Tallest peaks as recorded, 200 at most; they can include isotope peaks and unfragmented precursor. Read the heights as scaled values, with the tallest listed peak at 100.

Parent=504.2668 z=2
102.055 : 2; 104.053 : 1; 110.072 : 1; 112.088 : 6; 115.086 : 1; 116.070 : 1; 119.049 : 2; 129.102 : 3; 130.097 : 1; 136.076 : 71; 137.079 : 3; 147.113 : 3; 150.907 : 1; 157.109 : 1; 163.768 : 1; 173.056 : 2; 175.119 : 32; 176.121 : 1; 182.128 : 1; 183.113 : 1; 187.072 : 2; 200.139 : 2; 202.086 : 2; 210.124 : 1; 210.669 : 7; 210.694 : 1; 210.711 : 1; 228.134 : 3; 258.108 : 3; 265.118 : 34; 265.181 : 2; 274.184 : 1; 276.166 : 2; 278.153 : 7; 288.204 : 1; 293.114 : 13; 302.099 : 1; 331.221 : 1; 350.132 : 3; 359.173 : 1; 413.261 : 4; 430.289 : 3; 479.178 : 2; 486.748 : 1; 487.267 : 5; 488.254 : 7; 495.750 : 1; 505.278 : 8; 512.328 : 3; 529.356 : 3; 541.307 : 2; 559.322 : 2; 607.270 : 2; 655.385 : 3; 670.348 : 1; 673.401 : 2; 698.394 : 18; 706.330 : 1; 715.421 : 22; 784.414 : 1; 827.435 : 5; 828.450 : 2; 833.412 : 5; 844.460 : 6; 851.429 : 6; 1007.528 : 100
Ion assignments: y1 +R at 175.119 | y2 +R at 331.221 | y3 +V at 430.289 | y4 +V at 529.356 | y4++ at 265.181 | y6 +GE at 715.421 | y7 +E at 844.460 | b2 +YE at 293.114 | b3 +G at 350.132 | b4 +E at 479.178 | b7 +VVR at 833.412 | y1-H2O at 157.109 | y3-NH3 at 413.261 | y4-NH3 at 512.328 | y6-NH3 at 698.394 | y7-NH3 at 827.435 | a2 at 265.118 | precursor-NH3++ at 495.750 | precursor at 1007.528 | internal EG at 187.072 | imm E at 102.055 | imm R-NH3 at 112.088 | imm Y at 136.076 | imm Y isotope at 137.079 | y1 isotope at 176.121
Best match: YEGEVVRR (0.99)
Modified residues: none
Elemental formula: C43H70N14O14
Error: -0.5 ppm
Matched intensity: 78%
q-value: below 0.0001
From protein: Large ribosomal subunit protein uL6 (rplF, P46898)
Taxon: Bacillus subtilis
Order taken from the database: none

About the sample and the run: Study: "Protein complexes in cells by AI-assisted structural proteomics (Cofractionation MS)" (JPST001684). Taxonomy: Bacillus subtilis subsp. subtilis str. 168. Sample details: strain: 168. Proteolysis was carried out with trypsin. The experiment used Q Exactive as its mass spectrometer.